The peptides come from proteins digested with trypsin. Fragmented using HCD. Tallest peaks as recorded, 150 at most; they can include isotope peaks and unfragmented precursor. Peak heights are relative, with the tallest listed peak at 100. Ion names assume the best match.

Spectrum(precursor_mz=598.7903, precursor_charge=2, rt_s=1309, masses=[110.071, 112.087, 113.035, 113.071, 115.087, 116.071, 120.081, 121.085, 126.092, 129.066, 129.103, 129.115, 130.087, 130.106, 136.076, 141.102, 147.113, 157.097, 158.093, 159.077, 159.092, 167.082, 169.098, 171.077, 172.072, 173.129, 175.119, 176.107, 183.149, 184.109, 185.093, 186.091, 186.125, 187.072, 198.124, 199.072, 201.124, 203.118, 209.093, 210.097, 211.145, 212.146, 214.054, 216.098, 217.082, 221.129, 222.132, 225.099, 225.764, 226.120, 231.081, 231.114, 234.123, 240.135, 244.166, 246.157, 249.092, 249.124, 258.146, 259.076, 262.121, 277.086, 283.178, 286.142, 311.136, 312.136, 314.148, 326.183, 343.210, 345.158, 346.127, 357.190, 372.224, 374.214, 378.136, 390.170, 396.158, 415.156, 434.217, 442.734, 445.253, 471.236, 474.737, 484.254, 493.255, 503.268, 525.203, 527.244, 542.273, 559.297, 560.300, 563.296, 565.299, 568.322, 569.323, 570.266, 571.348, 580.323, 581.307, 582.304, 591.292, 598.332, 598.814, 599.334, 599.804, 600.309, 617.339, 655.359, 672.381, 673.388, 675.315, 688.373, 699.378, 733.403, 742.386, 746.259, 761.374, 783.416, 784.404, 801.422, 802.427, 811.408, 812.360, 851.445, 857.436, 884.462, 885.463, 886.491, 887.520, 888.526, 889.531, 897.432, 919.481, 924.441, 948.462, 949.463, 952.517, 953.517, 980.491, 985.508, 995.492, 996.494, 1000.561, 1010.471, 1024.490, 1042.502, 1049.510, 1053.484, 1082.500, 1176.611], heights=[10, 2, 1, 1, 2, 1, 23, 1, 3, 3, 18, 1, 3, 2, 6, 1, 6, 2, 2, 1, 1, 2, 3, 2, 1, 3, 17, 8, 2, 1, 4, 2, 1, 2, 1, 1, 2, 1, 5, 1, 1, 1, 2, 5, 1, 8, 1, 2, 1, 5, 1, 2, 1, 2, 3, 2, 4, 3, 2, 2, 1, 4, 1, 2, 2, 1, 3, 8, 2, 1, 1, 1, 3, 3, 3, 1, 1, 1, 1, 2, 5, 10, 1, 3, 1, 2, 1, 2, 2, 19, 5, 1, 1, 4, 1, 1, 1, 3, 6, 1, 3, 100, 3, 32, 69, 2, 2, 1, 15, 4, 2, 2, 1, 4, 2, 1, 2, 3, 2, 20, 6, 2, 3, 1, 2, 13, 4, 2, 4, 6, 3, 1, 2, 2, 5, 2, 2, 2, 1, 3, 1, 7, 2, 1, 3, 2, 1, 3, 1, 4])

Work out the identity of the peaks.
imm. R-NH3 = 112.087; imm. F = 120.081; imm. F M+1 = 121.085; imm. R = 129.115; y1-NH3 = 158.093; y1 = 175.119; a2 = 221.129; a2 M+1 = 222.132; b2-H2O = 231.114; y2 = 246.157; b2 = 249.124; int NAQ = 314.148; y3-NH3 = 357.190; y3 = 374.214; int TM(ox)E = 378.136; int M(ox)EI = 390.170; b3 = 396.158; y8-CH4SO^2+ = 442.734; y4 = 445.253; y8^2+ = 474.737; b4 = 525.203; y5-NH3 = 542.273; y5 = 559.297; y5 M+1 = 560.300; y6-NH3 = 655.359; y6 = 672.381; y6 M+1 = 673.388; y7-H2O = 783.416; y7-NH3 = 784.404; y7 = 801.422; y7 M+1 = 802.427; y8-CH4SO = 884.462; y8-CH4SO M+1 = 885.463; y8 = 948.462; y8 M+1 = 949.463; y9-CH4SO = 985.508; y9 = 1049.510

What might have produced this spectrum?
FTM(ox)EINAQAR (secure, 99%)